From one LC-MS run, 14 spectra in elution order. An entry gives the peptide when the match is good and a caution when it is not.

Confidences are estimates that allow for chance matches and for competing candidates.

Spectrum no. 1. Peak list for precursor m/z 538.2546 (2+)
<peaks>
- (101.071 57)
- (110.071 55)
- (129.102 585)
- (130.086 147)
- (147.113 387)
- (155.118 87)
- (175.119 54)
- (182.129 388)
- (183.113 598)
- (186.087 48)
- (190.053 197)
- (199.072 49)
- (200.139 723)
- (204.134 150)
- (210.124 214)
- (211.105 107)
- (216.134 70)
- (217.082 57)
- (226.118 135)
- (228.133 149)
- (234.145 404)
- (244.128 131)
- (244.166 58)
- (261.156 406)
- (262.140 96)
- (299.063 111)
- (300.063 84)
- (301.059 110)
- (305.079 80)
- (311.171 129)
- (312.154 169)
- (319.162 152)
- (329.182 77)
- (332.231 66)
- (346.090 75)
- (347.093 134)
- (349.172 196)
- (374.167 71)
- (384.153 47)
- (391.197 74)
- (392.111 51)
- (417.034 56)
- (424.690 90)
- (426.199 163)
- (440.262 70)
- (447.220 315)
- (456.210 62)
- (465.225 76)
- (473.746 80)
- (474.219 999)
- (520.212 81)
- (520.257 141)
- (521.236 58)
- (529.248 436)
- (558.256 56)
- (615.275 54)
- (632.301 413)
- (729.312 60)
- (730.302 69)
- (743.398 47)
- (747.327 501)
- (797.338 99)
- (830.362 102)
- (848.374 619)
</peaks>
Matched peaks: a(1) (101.07); y(1)-18 (129.10); y(1)-17 (130.09); y(1) (147.11); int GQ (186.09); int TN(deam)-18 (199.07); a(2) (200.14); b(2)-18 (210.12); b(2)-17 (211.11); int TN(deam) (217.08); b(2) (228.13); y(2)-17 (244.13); y(2) (261.16); b(3)-18 (311.17); b(3)-17 (312.15); b(3) (329.18); y(7)^2+ (374.17); y(8)^2+ (424.69); b(4)-18 (426.20); y(4) (447.22); precursor-18^2+ (529.25); y(5)-17 (558.26); y(6)-17 (615.28); y(6) (632.30); y(7)-18 (729.31); y(7)-17 (730.30); y(7) (747.33); b(8)-18 (797.34); y(8)-18 (830.36); y(8) (848.37)
What it could be:
1. QVTN(deam)GQGENK | 99%
Calculated mass: 1074.4942 Da | Precursor mass error: +0.4 ppm | Order taken from the database: Q1-V2, G5-Q6, G7-E8

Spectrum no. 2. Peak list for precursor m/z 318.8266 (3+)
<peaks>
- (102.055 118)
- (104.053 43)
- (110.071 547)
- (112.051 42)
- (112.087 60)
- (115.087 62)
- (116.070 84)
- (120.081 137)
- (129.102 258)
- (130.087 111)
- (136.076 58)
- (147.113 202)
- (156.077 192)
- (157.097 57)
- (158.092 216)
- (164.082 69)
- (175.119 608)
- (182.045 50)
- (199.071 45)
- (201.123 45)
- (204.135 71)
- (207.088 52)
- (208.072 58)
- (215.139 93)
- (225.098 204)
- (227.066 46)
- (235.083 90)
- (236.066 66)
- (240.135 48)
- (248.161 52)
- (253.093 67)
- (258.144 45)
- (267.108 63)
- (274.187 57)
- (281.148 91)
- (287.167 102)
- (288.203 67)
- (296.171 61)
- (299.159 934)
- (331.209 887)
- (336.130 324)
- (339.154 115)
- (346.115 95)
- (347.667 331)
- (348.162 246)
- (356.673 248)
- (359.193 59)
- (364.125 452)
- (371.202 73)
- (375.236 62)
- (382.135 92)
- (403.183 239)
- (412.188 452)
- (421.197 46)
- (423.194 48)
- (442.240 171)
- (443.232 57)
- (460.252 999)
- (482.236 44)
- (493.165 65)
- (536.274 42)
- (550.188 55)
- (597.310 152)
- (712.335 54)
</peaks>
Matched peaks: Imm-E (102.06); Imm-H (110.07); Imm-R-17 (112.09); int GV-28 (129.10); int GV (157.10); y(1)-17 (158.09); y(1) (175.12); a(2) (215.14); int N(deam)H-28 (225.10); int N(deam)H (253.09); int HE (267.11); y(2) (274.19); y(5)^2+ (299.16); y(3) (331.21); y(6)-18^2+ (347.67); y(6)-17^2+ (348.16); y(6)^2+ (356.67); int EN(deam)H-18 (364.13); int EN(deam)H (382.14); y(7)-18^2+ (412.19); y(7)^2+ (421.20); y(4)-18 (442.24); y(4) (460.25); y(5) (597.31); y(6) (712.34)
What it could be:
1. IEN(deam)HEGVR | 99%
Calculated mass: 953.4567 Da | Precursor mass error: +1.4 ppm | Order taken from the database: none

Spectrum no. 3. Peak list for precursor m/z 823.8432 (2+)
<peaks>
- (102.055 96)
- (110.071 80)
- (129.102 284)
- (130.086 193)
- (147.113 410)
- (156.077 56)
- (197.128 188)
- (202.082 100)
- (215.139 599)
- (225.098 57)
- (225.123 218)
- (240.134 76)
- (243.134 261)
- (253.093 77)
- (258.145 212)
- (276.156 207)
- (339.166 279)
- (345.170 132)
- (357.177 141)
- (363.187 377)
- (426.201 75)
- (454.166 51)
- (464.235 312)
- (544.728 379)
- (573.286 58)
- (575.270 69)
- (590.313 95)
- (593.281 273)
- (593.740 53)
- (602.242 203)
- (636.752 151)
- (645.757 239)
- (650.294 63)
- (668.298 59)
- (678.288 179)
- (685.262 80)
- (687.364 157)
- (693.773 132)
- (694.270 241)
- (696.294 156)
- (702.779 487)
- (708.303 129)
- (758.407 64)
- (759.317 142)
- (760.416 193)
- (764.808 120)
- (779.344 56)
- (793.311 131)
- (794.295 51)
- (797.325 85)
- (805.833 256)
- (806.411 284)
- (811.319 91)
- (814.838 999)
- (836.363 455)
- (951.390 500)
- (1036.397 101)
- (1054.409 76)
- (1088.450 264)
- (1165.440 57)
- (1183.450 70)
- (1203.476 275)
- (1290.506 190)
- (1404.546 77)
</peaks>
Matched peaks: a(1) (102.06); Imm-H (110.07); y(1)-18 (129.10); y(1)-17 (130.09); y(1) (147.11); int NS (202.08); a(2) (215.14); int N(deam)H-28 (225.10); b(2)-18 (225.12); b(2) (243.13); int N(deam)H (253.09); y(2)-18 (258.15); y(2) (276.16); b(3)-18 (339.17); b(3) (357.18); y(3) (363.19); b(4)-18 (426.20); int NSN(deam)H (454.17); y(4) (464.24); y(10)^2+ (544.73); y(5)-18 (575.27); y(5) (593.28); y(11)^2+ (602.24); y(12)-18^2+ (636.75); y(12)^2+ (645.76); a(6) (668.30); b(6)-18 (678.29); y(13)-18^2+ (693.77); y(13)-17^2+ (694.27); b(6) (696.29); y(13)^2+ (702.78); y(6) (708.30); y(14)^2+ (759.32); y(7) (779.34); b(7)-18 (793.31); b(7)-17 (794.30); b(7) (811.32); precursor-18^2+ (814.84); y(8) (836.36); y(9) (951.39); b(10)-18 (1036.40); b(10) (1054.41); y(10) (1088.45); b(11)-18 (1165.44); b(11) (1183.45); y(11) (1203.48); y(12) (1290.51); y(13) (1404.55)
What it could be:
1. ELNSN(deam)HDGADETSEK | 99%
Calculated mass: 1645.6704 Da | Precursor mass error: +0.9 ppm | Order taken from the database: none

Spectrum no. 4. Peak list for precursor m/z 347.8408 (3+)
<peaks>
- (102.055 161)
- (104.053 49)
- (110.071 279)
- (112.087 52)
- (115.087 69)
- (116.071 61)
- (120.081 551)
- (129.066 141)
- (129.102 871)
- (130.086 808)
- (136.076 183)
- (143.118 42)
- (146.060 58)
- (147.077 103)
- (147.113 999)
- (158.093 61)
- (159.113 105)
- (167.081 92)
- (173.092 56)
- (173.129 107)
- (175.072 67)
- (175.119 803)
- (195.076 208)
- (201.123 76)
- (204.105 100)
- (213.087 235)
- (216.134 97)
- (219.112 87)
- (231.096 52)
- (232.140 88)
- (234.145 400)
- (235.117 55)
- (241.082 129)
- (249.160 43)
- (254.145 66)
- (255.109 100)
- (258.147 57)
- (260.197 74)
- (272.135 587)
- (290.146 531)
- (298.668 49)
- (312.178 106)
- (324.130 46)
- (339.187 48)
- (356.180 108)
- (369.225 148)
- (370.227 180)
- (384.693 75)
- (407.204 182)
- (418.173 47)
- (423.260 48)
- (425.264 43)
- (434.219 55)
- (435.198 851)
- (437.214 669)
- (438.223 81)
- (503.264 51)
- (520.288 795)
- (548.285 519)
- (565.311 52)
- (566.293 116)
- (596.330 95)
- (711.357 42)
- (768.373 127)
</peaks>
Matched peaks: Imm-H (110.07); Imm-R-17 (112.09); a(2) (147.08); y(1)-17 (158.09); b(2) (175.07); y(1) (175.12); y(5)^2+ (298.67); y(2) (312.18); y(6)^2+ (356.18); y(7)^2+ (384.69); y(3) (425.26); y(8)^2+ (434.22); y(5) (596.33); y(6) (711.36); y(7) (768.37)
What it could be:
1. SSVGN(deam)GNLHR | 99%
Calculated mass: 1040.4999 Da | Precursor mass error: +0.6 ppm | Order taken from the database: G6-N7

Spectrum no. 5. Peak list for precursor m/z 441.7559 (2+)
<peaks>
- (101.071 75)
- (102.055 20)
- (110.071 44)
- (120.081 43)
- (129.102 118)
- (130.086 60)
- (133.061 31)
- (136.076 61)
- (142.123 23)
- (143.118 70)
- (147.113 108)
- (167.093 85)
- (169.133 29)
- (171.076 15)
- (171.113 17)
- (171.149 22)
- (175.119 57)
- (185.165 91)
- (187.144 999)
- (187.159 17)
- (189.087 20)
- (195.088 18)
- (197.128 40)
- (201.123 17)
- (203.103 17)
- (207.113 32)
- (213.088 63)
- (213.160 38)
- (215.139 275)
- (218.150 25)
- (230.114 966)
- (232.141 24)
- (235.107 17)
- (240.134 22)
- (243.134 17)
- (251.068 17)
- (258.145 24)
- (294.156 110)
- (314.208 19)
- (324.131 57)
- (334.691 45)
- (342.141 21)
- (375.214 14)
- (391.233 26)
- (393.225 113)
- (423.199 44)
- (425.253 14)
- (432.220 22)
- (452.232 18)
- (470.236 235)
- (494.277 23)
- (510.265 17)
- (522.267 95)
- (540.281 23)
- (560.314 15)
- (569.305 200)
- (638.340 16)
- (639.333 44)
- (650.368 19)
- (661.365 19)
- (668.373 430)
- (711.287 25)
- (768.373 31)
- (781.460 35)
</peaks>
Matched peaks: Imm-E (102.06); Imm-H (110.07); y(1)-18 (129.10); y(1)-17 (130.09); y(1) (147.11); int LV-28 (185.17); a(2) (187.14); b(2)-18 (197.13); int LV (213.16); b(2) (215.14); y(2)-18 (258.15); int VH(cam) (294.16); b(3) (314.21); int H(cam)E (324.13); y(5)^2+ (334.69); y(6)^2+ (391.23); int VVH(cam) (393.23); int VH(cam)E (423.20); y(3) (470.24); int VVH(cam)E (522.27); y(4) (569.31); y(5)-18 (650.37); y(5) (668.37); y(6) (781.46)
What it could be:
1. TLVVH(cam)EK | 75%

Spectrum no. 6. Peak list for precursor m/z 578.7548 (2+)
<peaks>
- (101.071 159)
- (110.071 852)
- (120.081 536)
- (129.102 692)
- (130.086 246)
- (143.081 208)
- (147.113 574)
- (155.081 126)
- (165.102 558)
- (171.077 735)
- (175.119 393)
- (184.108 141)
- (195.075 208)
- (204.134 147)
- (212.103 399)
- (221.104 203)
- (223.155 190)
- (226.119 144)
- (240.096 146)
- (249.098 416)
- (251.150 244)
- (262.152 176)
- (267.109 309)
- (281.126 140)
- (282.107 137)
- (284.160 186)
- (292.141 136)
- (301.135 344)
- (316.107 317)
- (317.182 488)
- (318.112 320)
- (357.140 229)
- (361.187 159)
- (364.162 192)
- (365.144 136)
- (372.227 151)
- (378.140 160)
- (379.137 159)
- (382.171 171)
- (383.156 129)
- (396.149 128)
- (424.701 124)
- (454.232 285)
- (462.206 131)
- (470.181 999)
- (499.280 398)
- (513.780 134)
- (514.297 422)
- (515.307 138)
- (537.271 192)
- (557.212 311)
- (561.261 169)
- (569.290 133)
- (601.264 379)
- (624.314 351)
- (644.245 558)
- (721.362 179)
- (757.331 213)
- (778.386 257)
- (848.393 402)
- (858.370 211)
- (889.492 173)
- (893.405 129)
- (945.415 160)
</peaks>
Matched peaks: Imm-H (110.07); a(2) (184.11); b(2)-17 (195.08); b(2) (212.10); b(3)-18 (281.13); b(3)-17 (282.11); int PGH (292.14); y(2) (316.11); b(4)-18 (382.17); b(4)-17 (383.16); y(4) (470.18); y(5) (557.21); y(6) (644.25); y(7) (757.33); y(8) (858.37); y(9) (945.42)
What it could be:
1. NPSTISSPGHC(cam) | 99%
Calculated mass: 1155.4979 Da | Precursor mass error: -2.4 ppm | Order taken from the database: N1-P2, P8-G9, H10-C11

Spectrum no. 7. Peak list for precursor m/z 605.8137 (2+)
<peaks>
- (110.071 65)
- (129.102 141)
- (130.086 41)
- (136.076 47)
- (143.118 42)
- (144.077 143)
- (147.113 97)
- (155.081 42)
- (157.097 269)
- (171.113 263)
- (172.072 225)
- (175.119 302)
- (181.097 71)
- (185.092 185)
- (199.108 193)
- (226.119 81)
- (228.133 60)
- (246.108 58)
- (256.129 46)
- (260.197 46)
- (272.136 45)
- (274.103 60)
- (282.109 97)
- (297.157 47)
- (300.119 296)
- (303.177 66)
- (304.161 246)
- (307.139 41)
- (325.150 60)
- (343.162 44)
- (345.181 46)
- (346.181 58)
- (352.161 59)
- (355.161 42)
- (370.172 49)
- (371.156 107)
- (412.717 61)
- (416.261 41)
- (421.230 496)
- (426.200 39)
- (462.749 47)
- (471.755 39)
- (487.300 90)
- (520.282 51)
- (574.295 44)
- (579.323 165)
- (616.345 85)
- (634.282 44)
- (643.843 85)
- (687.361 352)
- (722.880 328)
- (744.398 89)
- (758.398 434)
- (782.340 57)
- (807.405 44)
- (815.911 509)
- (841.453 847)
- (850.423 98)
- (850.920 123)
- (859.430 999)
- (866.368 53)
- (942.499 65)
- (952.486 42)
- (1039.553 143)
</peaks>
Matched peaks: a(2) (144.08); b(2) (172.07); y(1) (175.12); int GPT (256.13); y(2) (303.18); b(4)-18 (352.16); int PQE (355.16); b(4) (370.17); y(7)-17^2+ (412.72); y(3) (416.26); y(7)^2+ (421.23); int PQEA (426.20); y(8)-18^2+ (462.75); y(8)^2+ (471.76); y(4) (487.30); y(9)^2+ (520.28); y(5) (616.35); y(6) (744.40); y(7) (841.45); y(8) (942.50); y(9) (1039.55)
What it could be:
1. (cam)-GGPTPQEAIQR | 70%

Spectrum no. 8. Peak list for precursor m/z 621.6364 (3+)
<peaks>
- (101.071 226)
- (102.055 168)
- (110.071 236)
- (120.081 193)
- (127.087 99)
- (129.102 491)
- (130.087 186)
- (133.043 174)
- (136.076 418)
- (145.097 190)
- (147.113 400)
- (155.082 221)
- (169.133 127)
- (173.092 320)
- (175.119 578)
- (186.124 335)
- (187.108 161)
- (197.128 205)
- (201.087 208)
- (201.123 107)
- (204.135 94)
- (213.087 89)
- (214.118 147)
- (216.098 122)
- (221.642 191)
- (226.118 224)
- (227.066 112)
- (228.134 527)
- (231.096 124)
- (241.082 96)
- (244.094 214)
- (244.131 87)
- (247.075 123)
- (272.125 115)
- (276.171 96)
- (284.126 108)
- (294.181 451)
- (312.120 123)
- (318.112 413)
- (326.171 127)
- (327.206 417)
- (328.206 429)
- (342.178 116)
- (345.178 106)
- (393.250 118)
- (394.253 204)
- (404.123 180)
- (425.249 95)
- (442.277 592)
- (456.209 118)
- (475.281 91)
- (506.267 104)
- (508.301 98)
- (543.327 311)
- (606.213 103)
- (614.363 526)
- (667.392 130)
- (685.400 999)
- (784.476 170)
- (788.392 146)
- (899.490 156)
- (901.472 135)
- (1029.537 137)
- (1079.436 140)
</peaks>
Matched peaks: Imm-Q (101.07); Imm-E (102.06); Imm-C(cam) (133.04); a(2) (145.10); b(2)-18 (155.08); b(2) (173.09); y(1) (175.12); y(4)^2+ (221.64); b(3)-18 (226.12); b(3) (244.13); b(4) (345.18); int C(cam)QD (404.12); y(4)-17 (425.25); y(4) (442.28); b(5)-18 (456.21); y(5) (543.33); y(6) (614.36); y(7)-18 (667.39); y(7) (685.40); y(8) (784.48); y(9) (899.49); b(10) (1079.44)
What it could be:
1. ATATETTC(cam)QDVAATPVAR | 99%
Calculated mass: 1861.8840 Da | Precursor mass error: +1.8 ppm | Order taken from the database: A1-T2, E5-Q9, P15-A17

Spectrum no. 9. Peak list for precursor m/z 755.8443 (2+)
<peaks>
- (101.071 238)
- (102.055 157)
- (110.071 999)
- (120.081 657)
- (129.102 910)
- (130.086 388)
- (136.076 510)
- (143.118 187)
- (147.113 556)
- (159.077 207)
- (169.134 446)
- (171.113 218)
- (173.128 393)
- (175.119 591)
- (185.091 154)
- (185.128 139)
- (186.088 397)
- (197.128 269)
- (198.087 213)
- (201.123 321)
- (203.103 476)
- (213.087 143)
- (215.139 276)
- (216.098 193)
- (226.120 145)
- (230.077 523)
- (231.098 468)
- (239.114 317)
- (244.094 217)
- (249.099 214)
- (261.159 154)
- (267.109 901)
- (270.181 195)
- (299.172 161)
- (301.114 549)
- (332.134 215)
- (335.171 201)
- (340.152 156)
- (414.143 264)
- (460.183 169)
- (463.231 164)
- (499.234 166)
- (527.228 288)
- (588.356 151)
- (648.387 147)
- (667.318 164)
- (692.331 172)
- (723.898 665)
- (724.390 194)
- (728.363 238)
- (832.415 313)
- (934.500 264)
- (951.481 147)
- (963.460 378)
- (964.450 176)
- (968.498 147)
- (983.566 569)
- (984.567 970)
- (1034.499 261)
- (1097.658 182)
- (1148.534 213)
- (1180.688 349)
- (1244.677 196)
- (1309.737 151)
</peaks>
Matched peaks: Imm-Q (101.07); Imm-E (102.06); Imm-F (120.08); b(2) (159.08); y(1) (175.12); b(3)-18 (198.09); b(3) (216.10); b(5)-17 (460.18); y(5) (588.36); y(7) (832.42); y(8) (963.46); y(9) (1034.50); y(10) (1148.53)
What it could be:
1. ASGFNAMEDAQTLR | 90%
Calculated mass: 1509.6882 Da | Precursor mass error: -9.4 ppm | Order taken from the database: A1-S2, E8-D9, A10-L13

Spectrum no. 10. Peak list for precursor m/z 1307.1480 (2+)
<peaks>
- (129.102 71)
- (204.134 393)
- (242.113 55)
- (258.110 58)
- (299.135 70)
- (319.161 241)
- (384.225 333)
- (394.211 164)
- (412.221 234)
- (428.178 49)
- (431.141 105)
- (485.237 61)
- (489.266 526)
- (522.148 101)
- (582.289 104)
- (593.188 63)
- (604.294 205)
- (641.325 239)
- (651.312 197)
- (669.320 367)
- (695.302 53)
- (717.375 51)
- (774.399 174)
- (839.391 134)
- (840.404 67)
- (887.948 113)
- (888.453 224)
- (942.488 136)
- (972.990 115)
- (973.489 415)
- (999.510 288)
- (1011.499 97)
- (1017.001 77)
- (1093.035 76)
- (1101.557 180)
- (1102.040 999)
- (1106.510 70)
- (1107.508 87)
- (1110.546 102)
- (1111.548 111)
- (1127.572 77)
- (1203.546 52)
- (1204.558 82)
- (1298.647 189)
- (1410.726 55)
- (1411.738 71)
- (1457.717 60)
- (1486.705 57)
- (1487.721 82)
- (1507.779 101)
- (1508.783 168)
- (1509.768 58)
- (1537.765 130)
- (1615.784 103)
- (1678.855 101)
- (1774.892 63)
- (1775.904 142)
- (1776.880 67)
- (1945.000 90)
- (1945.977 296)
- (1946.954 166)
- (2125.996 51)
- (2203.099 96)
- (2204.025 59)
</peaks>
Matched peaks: y(1)-18 (129.10); y(2) (204.13); b(3) (242.11); int P(ox)GS (258.11); b(4) (299.14); y(3) (319.16); a(5) (384.23); b(5)-18 (394.21); b(5) (412.22); int P(ox)GSP(ox)G (428.18); y(5) (489.27); b(7) (582.29); y(6) (604.29); a(8) (641.33); b(8)-18 (651.31); b(8) (669.32); y(7) (717.38); y(8) (774.40); b(10) (839.39); y(19)^2+ (887.95); y(19)^2+ isotope (888.45); y(10) (942.49); y(21)^2+ (972.99); y(11) (999.51); y(24)-17^2+ (1093.04); b(13) (1106.51); b(13) isotope (1107.51); y(12)-17 (1110.55); y(12)-17 isotope (1111.55); y(12) (1127.57); y(15) (1410.73); y(15) isotope (1411.74); b(17) (1486.71); b(17) isotope (1487.72); y(16) (1507.78); y(16) isotope (1508.78); y(19) (1774.89)
What it could be:
1. GPSGLP(ox)GSP(ox)GPP(ox)GPP(ox)GIQGPAGLDGLDGK | 70%

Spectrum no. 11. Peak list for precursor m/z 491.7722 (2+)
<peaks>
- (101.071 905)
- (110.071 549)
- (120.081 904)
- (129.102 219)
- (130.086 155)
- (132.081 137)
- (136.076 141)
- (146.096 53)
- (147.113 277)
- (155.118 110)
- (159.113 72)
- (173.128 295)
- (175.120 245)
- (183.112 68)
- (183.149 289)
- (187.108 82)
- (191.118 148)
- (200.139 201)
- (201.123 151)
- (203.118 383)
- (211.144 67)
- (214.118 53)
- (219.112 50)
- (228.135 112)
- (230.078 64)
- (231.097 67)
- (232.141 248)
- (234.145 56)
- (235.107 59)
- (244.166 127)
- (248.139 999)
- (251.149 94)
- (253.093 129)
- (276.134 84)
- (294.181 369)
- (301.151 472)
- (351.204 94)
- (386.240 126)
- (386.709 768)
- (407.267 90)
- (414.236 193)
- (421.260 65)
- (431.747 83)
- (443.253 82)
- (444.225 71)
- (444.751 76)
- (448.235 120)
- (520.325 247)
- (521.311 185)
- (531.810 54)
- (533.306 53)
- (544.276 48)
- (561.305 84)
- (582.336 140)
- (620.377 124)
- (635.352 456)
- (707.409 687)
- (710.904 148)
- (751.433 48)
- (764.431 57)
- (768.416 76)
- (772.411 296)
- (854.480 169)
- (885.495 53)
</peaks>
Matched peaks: a(1) (101.07); Imm-F (120.08); y(1)-18 (129.10); y(1)-17 (130.09); y(1) (147.11); a(2) (248.14); b(2) (276.13); y(2) (294.18); int SVN (301.15); y(3) (407.27); int SVNI (414.24); b(4)-18 (444.23); y(4) (521.31); y(5) (620.38); y(6) (707.41); y(7) (854.48)
What it could be:
1. (cam)-AFSVNIFK | 85%
Calculated mass: 981.5284 Da | Precursor mass error: +1.5 ppm | Order taken from the database: none

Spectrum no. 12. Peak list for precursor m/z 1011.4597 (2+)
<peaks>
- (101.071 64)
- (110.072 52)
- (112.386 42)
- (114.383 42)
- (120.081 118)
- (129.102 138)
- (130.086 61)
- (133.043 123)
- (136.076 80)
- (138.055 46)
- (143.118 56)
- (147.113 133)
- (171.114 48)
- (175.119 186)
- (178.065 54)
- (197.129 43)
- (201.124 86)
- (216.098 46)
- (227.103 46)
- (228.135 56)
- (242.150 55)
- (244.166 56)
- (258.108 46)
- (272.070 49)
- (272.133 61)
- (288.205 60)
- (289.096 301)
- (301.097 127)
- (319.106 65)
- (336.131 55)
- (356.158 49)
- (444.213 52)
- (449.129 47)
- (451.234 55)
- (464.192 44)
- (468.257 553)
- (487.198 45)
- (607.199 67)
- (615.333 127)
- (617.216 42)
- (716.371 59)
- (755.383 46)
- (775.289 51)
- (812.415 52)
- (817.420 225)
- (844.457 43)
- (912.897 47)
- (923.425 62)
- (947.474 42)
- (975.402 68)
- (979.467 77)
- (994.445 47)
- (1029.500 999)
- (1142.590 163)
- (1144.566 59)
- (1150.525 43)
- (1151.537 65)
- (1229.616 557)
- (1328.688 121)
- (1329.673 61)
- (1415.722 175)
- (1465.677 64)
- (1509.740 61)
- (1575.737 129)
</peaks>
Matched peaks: Imm-Q (101.07); Imm-F (120.08); Imm-C(cam) (133.04); y(1) (175.12); int PV (197.13); int SL (201.12); y(2) (272.13); int C(cam)Q (289.10); b(3)-18 (301.10); b(3) (319.11); int C(cam)QC(cam) (449.13); y(4)-17 (451.23); y(4) (468.26); b(5) (607.20); y(5) (615.33); y(6) (716.37); b(7)-18 (775.29); y(7) (817.42); y(16)-18^2+ (923.43); b(9)-18 (975.40); y(9) (1029.50); y(10) (1142.59); y(11) (1229.62); y(12) (1328.69); y(13) (1415.72); y(14) (1575.74)
What it could be:
1. GTC(cam)QC(cam)SVSLPDTTFPVD(-h2o)R | 90%
Calculated mass: 2020.8983 Da | Precursor mass error: +3.3 ppm | Order taken from the database: G1-C3, P10-D11, P15-V16

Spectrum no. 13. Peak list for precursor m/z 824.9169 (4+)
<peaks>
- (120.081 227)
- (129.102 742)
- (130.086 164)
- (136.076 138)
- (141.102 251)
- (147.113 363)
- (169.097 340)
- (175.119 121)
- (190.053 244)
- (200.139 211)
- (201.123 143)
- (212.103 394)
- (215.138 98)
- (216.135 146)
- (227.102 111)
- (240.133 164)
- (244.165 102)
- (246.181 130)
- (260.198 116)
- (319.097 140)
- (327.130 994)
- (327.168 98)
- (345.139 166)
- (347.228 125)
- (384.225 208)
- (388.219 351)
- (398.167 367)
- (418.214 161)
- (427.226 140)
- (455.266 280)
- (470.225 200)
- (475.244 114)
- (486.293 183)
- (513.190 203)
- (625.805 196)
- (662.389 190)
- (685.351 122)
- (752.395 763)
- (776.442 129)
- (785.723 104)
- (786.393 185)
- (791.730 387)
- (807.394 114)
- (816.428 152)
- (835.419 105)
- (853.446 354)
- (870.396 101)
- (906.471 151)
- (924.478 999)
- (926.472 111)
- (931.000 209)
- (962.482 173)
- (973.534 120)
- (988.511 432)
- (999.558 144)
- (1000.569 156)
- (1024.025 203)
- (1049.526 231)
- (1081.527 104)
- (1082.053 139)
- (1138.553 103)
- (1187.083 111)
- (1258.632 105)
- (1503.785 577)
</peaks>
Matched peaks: Imm-F (120.08); y(1)-18 (129.10); y(1)-17 (130.09); a(2) (141.10); y(1) (147.11); b(2) (169.10); int AK (200.14); y(4)-17^2+ (201.12); int PN (212.10); int SK (216.14); int PE (227.10); b(3) (240.13); y(2) (246.18); int PND (327.13); b(4) (327.17); int AN(deam)GT (345.14); y(3) (347.23); int PASK (384.23); int APND (398.17); b(9)-18^2+ (418.21); b(9)^2+ (427.23); b(5) (455.27); int PETAA (470.23); int PNDAN(deam) (513.19); b(13)^2+ (625.81); y(6) (662.39); y(14)^2+ (752.40); y(7) (776.44); y(23)^3+ (791.73); y(15)^2+ (816.43); b(9)-18 (835.42); b(9) (853.45); b(10)-18 (906.47); b(10) (924.48); y(18)^2+ (931.00); y(9) (962.48); y(19)^2+ (988.51); y(20)^2+ (1024.03); y(10) (1049.53); y(21)^2+ (1081.53); y(22)^2+ (1138.55); y(23)^2+ (1187.08); y(14) (1503.79)
What it could be:
1. APASKPETAAPNDAN(deam)GTAKPPFLSGENPFATVK | 98%
Calculated mass: 3295.6361 Da | Precursor mass error: +0.7 ppm | Order taken from the database: A1-P2, P6-A9, G16-A18, P20-L23, G25-E26, P28-A30

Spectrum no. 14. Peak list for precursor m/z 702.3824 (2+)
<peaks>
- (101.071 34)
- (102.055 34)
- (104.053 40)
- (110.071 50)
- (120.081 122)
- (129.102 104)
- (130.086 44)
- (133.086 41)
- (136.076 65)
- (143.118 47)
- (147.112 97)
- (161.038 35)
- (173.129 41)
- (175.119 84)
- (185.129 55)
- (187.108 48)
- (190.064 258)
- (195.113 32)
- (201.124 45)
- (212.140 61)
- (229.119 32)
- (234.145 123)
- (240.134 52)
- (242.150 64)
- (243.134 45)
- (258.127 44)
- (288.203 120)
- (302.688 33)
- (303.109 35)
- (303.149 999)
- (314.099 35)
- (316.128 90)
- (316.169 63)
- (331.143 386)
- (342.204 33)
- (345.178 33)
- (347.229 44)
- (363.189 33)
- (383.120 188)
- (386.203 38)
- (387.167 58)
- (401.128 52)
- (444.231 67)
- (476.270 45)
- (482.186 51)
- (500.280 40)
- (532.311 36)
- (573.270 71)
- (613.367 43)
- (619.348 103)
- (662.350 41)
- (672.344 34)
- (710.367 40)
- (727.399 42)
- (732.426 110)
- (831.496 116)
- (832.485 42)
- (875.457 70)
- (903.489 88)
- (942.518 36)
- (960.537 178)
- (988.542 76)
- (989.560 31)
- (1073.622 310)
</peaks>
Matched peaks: Imm-E (102.06); y(1)-18 (129.10); y(1)-17 (130.09); y(1) (147.11); int LS-28 (173.13); int AL (185.13); a(1) (190.06); int LS (201.12); int EV (229.12); y(2) (234.15); int IE (243.13); a(2) (303.15); b(2) (331.14); int IEV (342.20); y(3) (347.23); int LSNA (386.20); b(3) (444.23); y(5) (532.31); b(4) (573.27); y(6) (619.35); b(5) (672.34); y(7) (732.43); y(8) (831.50); y(9)-18 (942.52); y(9) (960.54); y(10) (1073.62)
What it could be:
1. (cam)-C(cam)IIEVLSNALSK | 65%

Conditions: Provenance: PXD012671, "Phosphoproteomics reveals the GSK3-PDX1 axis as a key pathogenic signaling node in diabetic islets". Species in the dataset: Homo sapiens and Mus musculus. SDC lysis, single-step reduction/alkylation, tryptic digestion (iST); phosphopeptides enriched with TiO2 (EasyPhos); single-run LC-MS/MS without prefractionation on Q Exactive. The sample: material: pancreatic islets. Proteins were digested with trypsin. Instrument: Q Exactive, HCD.